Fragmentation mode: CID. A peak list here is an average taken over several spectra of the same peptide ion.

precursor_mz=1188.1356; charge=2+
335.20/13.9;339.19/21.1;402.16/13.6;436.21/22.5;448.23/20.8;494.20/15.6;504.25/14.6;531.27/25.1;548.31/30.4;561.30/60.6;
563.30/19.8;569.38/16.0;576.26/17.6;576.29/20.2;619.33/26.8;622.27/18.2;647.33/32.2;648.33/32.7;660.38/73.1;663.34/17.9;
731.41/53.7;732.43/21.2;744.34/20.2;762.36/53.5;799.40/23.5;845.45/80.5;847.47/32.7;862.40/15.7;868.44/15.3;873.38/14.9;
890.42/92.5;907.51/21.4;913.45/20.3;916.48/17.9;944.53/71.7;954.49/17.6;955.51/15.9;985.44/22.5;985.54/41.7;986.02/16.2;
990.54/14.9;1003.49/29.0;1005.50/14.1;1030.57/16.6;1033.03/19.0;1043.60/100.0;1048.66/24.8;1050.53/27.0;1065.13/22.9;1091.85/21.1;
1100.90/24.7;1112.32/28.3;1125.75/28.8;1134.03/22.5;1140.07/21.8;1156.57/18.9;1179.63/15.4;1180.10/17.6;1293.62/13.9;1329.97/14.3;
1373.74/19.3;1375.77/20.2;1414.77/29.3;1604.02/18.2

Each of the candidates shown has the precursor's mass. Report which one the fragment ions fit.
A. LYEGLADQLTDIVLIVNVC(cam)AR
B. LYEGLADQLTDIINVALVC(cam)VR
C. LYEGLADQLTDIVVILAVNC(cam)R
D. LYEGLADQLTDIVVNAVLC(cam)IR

Answer: D

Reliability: 99%
Assignments: {"448.23": "y3+", "548.31": "a5+", "561.30": "y4+", "576.29": "b5+", "619.33": "a6+", "647.33": "b6+", "660.38": "y5+", "731.41": "y6+", "732.43": "y6+ iso1", "744.34": "b7-H2O+", "762.36": "b7+", "845.45": "y7+", "873.38": "b8-NH3+", "890.42": "b8+", "944.53": "y8+", "985.54": "y18++", "986.02": "y18++ iso1", "1003.49": "b9+", "1043.60": "y9+", "1179.63": "precursor-NH3++"}